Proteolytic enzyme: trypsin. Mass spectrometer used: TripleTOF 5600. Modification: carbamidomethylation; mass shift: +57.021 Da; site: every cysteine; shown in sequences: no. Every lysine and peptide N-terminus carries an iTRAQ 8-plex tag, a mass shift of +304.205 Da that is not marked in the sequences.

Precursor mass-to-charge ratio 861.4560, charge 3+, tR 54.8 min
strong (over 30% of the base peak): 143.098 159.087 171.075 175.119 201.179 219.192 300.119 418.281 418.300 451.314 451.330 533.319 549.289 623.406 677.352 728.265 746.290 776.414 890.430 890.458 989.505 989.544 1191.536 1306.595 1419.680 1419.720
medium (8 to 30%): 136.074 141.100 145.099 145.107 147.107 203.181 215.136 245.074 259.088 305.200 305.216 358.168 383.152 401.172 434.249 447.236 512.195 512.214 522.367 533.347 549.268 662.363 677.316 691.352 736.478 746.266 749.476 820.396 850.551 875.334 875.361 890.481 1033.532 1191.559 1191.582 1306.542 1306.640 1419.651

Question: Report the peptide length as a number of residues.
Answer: Its length is 18 residues.

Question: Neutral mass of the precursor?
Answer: Mass (neutral) 2581.346 Da, computed as (m/z − 1.00728) × 3.

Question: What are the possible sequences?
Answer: EN[Deamidated]GAVNVWDEINEALTAK (confidence 0.98)

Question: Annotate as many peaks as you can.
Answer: 305.216 [whole tag], 434.249 [b1], 451.314 [y1], 522.367 [y2], 549.289 [b2], 623.406 [y3], 677.352 [b4], 736.478 [y4], 776.414 [b5], 890.458 [b6], 989.505 [b7], 1419.680 [b10]

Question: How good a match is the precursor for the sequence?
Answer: The error is -0.9 ppm relative to the theoretical m/z of 861.4568.

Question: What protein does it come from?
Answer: Coilin tudor domain-containing protein (Ahy_A10g050395, A0A445B991), residues 545 to 562.